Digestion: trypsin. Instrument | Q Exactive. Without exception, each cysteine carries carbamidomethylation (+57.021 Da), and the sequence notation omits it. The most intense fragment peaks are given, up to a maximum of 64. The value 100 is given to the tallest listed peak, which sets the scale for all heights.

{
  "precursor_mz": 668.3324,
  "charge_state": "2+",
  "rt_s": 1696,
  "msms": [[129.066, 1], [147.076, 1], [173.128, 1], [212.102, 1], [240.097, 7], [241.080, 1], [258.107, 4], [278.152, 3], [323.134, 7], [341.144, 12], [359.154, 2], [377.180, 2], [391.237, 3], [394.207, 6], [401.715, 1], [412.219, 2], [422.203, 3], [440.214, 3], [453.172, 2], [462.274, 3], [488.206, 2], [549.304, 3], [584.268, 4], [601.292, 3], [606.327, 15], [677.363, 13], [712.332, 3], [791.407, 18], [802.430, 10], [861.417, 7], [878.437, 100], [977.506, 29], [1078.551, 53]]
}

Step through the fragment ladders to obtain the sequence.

For the precursor at m/z 668.3324 in charge state 2+, the neutral mass is 1334.650 Da.

y ions in order from the C-terminus, measured from water plus a proton (19.018):
y2 278.152: +259.134 = maybe K + M; order not shown
y3 391.237: +113.085 = L/I
y4 462.274: +71.037 = A
y5 549.304: +87.030 = S
y6 606.327: +57.023 = G
y7 677.363: +71.036 = A
y8 791.407: +114.044 = N
y9 878.437: +87.030 = S
y10 977.506: +99.069 = V
y11 1078.551: +101.045 = T
Remainder from the last y ion to MH+: 257.11 = maybe A + W, or E + Q; order not shown

The b series is read from the N-terminus and starts from a proton (1.007):
b2 258.107: +257.100 = maybe A + W, or C(+57.02) + P, or E + Q; order not shown
b3 359.154: +101.047 = T

What the steps support is <gap 257.100>TVSNAGSAL<gap 259.134>; they leave the rest open. L is written for L/I.

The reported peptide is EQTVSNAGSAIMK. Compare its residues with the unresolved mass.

EQ weighs 257.101, for the gap of 257.100.
MK weighs 259.135, for the gap of 259.134.
Calculated mass 1334.650 Da; observed 1334.650 Da.

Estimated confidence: 99%
Peak assignments: int AG = 129.07 | b2-18 = 240.10 | b2-17 = 241.08 | b2 = 258.11 | y2 = 278.15 | b3-18 = 341.14 | b3 = 359.15 | y3 = 391.24 | b4-18 = 440.21 | y4 = 462.27 | y5 = 549.30 | y6 = 606.33 | y7 = 677.36 | y8 = 791.41 | y9-17 = 861.42 | y9 = 878.44 | y10 = 977.51 | y11 = 1078.55